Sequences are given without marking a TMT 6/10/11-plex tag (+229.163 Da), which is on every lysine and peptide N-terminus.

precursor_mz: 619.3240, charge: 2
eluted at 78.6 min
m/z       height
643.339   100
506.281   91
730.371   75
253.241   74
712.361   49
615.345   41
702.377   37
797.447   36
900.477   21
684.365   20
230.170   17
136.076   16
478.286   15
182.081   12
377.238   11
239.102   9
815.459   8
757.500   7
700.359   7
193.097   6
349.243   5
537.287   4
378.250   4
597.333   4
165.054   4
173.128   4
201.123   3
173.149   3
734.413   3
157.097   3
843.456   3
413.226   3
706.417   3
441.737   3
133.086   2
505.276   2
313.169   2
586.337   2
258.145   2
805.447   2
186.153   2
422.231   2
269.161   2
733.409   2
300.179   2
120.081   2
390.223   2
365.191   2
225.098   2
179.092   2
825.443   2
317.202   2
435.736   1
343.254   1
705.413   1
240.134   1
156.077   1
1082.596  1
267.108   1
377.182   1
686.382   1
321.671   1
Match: FEHSLGVGY
Confidence: 99%
Other contenders: n/a
PTMs: only the fixed ones | Formula: C55[13C]4H85N12[15N]O16 | Calculated mass: 1236.6342 Da | Precursor mass error: -0.6 ppm | Bonds covered: 8 of 8 | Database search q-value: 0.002 | Protein: Deoxynucleoside triphosphate triphosphohydrolase SAMHD1 (SAMHD1, Q9Y3Z3) | Location: 165-173 | Neutral mass: 1236.633 Da | Termini: one end was not made by the enzyme
Assigned peaks: 120.081 -> immonium F; 136.076 -> immonium Y; 157.097 -> GV internal; 173.128 -> SL-CO internal; 182.081 -> y1; 201.123 -> SL internal; 225.098 -> HS internal; 230.170 -> tag ion; 239.102 -> y2; 240.134 -> SLG-H2O internal; 258.145 -> SLG internal; 267.108 -> EH internal; 349.243 -> a1; 377.182 -> y4-H2O; 377.238 -> b1; 413.226 -> b5-H2O++; 422.231 -> b5++; 441.737 -> b6-H2O++; 478.286 -> a2; 506.281 -> b2; 615.345 -> a3; 643.339 -> b3; 702.377 -> a4; 712.361 -> b4-H2O; 730.371 -> b4; 815.459 -> a5; 825.443 -> b5-H2O; 843.456 -> b5; 900.477 -> b6

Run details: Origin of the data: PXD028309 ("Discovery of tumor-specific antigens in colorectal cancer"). Derived from Homo sapiens. Recorded for this sample: material: colon tissue (tumor and matched normal adjacent tissue); clinical group: colorectal cancer patient; extract: MHC class I immunoprecipitation (W6/32); tmt channels: normal adjacent tissue (126) and tumor (127N). Digestion: trypsin. Instrument of acquisition: Orbitrap Exploris 480.